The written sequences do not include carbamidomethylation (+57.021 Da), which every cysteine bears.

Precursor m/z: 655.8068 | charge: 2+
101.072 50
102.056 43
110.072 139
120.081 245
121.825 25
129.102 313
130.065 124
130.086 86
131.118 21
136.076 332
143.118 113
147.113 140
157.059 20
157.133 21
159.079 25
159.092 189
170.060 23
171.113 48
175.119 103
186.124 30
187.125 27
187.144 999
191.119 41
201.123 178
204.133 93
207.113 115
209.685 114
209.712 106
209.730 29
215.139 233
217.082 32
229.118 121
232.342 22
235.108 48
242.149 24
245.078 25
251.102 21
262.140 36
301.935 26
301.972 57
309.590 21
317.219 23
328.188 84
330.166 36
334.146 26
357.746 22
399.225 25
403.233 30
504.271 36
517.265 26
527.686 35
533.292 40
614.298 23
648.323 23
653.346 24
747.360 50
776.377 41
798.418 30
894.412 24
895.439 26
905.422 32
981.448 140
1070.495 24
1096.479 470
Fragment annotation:
m/z 147.113: y1+
m/z 262.140: y2+
m/z 504.271: y4+
m/z 747.360: y6+
m/z 894.412: y7+
m/z 981.448: y8+
m/z 1096.479: y9+
m/z 215.139: b2+
m/z 330.166: b3+
m/z 129.102: y1-H2O+
m/z 130.086: y1-NH3+
m/z 187.144: a2+
m/z 201.123: int(LD-CO)
m/z 207.113: int(SF-CO)
m/z 229.118: int(LD)
m/z 235.108: int(SF)
m/z 102.056: imm(E)
m/z 120.081: imm(F)
First choice: TLDSFNEELDK - 0.99
Elemental formula: C56H87N13O23
Theoretical neutral mass: 1309.6038 Da
Error: -3.6 ppm
Bond coverage: 7 of 10
Observed mass: 1309.599 Da
Order not shown by the fragments: T1-L2, N6-E7, E8-L9

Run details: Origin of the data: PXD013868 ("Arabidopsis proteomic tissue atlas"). Organism(s): Arabidopsis thaliana. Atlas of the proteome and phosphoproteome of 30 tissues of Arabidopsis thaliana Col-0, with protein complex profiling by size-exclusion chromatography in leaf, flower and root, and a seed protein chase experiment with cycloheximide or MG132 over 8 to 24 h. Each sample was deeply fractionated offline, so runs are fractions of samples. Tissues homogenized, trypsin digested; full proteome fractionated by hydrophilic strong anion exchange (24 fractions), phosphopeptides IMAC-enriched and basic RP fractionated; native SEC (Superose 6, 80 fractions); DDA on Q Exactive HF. Recorded for this sample: strain: Columbia-0; genotype: wild type. Enzyme: trypsin. Instrument: Q Exactive HF, HCD.